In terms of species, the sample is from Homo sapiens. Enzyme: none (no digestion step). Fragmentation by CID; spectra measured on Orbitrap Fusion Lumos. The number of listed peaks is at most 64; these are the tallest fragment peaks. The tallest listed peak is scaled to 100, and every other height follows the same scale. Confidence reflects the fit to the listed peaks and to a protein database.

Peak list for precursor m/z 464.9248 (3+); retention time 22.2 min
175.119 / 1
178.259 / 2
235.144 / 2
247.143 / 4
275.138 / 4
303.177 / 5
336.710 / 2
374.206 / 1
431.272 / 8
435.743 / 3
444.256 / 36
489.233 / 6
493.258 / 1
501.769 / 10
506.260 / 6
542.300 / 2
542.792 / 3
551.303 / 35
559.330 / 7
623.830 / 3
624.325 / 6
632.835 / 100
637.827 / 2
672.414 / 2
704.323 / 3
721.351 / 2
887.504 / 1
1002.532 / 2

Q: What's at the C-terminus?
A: R, that is, arginine.

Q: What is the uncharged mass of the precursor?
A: Subtract 1.00728 from the m/z and multiply the result by 3: 1391.753 Da.

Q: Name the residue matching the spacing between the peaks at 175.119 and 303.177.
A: Gap of 128.058 observed, consistent with residue mass 128.059 for glutamine (Q).

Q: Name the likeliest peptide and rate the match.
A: KYVDTNLQKQR 99%

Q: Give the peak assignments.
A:
ion	m/z
y_1	175.12
b_2-17	275.14
y_2	303.18
y_5^2	336.71
b_3-17	374.21
y_3	431.27
y_7-17^2	435.74
y_7^2	444.26
b_4-17	489.23
y_8-17^2	493.26
y_8^2	501.77
b_4	506.26
y_4-17	542.30
y_9-17^2	542.79
y_9^2	551.30
y_4	559.33
y_10-18^2	623.83
y_10-17^2	624.33
y_10^2	632.84
y_5	672.41
b_6-17	704.32
b_6	721.35
y_7	887.50
y_8	1002.53

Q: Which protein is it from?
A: Mortality factor 4-like protein 1 (MORF4L1, Q9UBU8), residues 103 to 113.

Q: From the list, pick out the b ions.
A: b4 and b6.

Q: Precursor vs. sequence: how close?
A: Against the calculated m/z of 464.9246, the error is +0.3 ppm.